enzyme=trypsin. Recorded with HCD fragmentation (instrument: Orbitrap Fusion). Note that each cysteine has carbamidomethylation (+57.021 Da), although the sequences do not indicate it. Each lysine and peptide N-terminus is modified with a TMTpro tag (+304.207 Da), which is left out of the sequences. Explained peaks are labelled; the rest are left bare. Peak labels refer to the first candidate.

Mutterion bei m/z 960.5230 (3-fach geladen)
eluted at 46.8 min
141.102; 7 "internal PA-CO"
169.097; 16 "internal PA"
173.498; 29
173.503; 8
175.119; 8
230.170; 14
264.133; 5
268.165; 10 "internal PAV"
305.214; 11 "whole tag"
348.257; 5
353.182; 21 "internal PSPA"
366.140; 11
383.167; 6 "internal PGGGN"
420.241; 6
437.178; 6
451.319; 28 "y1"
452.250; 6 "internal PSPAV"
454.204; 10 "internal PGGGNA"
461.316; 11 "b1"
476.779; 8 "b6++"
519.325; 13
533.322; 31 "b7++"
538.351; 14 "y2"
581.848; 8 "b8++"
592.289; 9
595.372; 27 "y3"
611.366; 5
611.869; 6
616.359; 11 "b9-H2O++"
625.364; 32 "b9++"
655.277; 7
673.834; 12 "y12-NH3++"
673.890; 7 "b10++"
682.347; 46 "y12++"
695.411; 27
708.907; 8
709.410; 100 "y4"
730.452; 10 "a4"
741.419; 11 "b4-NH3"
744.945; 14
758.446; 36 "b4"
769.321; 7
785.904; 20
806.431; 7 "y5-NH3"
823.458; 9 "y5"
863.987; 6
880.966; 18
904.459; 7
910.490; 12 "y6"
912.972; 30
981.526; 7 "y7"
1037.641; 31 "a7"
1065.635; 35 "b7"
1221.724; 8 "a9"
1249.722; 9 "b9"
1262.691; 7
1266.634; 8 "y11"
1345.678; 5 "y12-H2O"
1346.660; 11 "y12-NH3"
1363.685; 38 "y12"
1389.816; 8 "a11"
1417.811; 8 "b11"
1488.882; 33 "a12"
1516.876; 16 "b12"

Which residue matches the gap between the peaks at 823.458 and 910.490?
The gap is 87.032, which matches serine (S), residue mass 87.032.

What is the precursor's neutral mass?
Neutral mass = 3 × (m/z − 1.00728) = 2878.547 Da.

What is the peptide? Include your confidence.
{"RPAEPPLPSPAVPGGGNASNNGSK": "99%"}

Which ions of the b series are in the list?
b1, b4, b6, b7, b8, b9, b10, b11 and b12.

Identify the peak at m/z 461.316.
m/z 461.316 is assigned as b1, that is, the first residue (R), charge 1+.

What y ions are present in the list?
y1, y2, y3, y4, y5, y6, y7, y11 and y12.